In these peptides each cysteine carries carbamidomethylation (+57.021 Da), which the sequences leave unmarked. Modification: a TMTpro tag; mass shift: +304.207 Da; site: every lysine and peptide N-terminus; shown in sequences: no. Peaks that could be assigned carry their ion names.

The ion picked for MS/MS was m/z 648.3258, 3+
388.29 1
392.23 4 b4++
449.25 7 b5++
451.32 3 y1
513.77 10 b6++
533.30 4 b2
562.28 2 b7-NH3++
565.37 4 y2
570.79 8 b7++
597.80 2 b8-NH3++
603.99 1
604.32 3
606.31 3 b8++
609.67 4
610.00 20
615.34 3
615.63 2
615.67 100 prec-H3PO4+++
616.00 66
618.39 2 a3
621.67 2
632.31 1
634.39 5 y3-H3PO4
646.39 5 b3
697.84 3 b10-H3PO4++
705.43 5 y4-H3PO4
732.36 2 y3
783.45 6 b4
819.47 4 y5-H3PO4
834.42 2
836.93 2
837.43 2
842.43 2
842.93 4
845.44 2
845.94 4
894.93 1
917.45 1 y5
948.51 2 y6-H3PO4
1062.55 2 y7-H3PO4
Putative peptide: NNLHNENAS[+79.9663]NK (secure, 99%)
Modified residues: phosphorylation on S9
Calculated mass: 1941.9555 Da
Matched intensity: 60%
Source protein: Ubiquitin-like protein, putative (PF3D7_0922100, Q8I2T2)
Taxon: Plasmodium falciparum
Neutral mass: 1941.956 Da
Residues the ladder does not order: N1-N2

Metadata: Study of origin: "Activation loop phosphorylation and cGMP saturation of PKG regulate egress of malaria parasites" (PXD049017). The sample derives from Plasmodium falciparum 3D7. Conditions of this sample: strain: 3D7; material: schizonts; treatment: compound 2 for 2 h then washout for 15 min; extract: phosphopeptides (SMOAC TiO2 and Fe-NTA), high pH reversed-phase fraction; tmt mix: PKG-GFP control, pkg T695A and pkg T695E lines (rapamycin treated), 3 biological x 2 technical replicates; fraction: 4. Cleavage enzyme: trypsin. Measured on Orbitrap Eclipse (CID).